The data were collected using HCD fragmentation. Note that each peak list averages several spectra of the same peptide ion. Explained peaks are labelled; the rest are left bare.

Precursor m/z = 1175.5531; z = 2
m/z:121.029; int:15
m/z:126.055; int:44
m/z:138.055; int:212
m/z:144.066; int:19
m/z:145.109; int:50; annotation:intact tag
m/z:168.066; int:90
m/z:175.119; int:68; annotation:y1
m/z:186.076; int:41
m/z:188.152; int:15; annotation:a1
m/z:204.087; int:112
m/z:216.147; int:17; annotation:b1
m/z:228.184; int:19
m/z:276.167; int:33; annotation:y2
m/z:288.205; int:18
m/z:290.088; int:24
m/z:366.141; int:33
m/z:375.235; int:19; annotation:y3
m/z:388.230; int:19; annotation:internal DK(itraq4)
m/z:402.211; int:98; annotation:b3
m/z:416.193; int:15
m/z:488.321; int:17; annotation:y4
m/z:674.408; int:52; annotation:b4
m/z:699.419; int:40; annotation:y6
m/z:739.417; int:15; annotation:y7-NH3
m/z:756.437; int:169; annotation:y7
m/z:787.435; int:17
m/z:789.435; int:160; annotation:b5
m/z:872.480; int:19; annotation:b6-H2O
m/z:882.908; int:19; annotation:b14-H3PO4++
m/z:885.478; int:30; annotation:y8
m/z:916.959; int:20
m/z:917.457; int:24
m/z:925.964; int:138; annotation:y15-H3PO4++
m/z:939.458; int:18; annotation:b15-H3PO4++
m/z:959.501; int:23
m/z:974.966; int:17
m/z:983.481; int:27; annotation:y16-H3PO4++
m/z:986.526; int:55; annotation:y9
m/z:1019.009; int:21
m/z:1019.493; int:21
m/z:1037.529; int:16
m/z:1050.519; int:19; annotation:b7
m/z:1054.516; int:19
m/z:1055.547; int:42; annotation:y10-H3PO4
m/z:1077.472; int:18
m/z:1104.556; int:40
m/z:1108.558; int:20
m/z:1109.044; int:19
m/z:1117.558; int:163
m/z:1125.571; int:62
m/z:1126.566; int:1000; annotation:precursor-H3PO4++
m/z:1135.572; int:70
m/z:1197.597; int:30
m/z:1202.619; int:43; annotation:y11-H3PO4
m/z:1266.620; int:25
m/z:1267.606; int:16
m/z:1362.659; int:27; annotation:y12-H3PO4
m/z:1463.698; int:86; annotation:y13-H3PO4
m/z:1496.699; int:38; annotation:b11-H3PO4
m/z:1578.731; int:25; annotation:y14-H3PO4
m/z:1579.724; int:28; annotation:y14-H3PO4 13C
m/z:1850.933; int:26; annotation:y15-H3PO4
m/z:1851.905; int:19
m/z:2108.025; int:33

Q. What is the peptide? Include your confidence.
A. (itraq4)-AADK(itraq4)DTC(cam)FS(ph)TEGPNLVTR (very strong)